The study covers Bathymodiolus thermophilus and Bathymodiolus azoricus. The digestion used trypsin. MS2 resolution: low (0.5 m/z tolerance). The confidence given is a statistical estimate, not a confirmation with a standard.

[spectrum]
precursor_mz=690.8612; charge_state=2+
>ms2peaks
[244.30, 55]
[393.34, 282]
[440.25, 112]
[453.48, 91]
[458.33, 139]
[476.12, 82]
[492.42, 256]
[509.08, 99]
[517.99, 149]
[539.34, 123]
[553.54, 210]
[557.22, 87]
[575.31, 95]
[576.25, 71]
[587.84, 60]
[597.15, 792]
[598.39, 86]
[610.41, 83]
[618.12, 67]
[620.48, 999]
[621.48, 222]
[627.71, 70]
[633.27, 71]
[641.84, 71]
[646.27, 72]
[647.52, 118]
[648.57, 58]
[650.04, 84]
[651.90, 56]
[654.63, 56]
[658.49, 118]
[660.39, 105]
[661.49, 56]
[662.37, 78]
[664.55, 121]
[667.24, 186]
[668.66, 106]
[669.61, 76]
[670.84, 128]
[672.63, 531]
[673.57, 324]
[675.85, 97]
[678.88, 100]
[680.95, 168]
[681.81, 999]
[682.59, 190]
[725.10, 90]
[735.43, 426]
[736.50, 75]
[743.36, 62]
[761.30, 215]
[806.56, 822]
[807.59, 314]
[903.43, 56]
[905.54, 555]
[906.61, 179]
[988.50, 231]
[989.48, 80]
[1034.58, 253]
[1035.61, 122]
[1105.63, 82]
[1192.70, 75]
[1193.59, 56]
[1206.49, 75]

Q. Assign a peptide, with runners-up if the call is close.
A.
* STSAEVADKVFAR 0.99

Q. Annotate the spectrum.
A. 393.34 = y3, 492.42 = y4, 620.48 = y5, 735.43 = y6, 806.56 = y7, 905.54 = y8, 453.48 = y8 2+, 1034.58 = y9, 517.99 = y9 2+, 1105.63 = y10, 553.54 = y10 2+, 1192.70 = y11, 597.15 = y11 2+, 647.52 = y12 2+, 476.12 = b5, 575.31 = b6, 646.27 = b7, 761.30 = b8, 988.50 = b10, 1206.49 = b12, 587.84 = y11-H2O 2+, 458.33 = b5-H2O, 557.22 = b6-H2O, 743.36 = b8-H2O, 681.81 = precursor-H2O 2+, 621.48 = y5 13C, 736.50 = y6 13C, 807.59 = y7 13C, 906.61 = y8 13C, 989.48 = b10 13C, 1035.61 = y9 13C, 1193.59 = y11 13C

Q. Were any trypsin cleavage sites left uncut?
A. The chain stayed uncut after K9, which makes 1.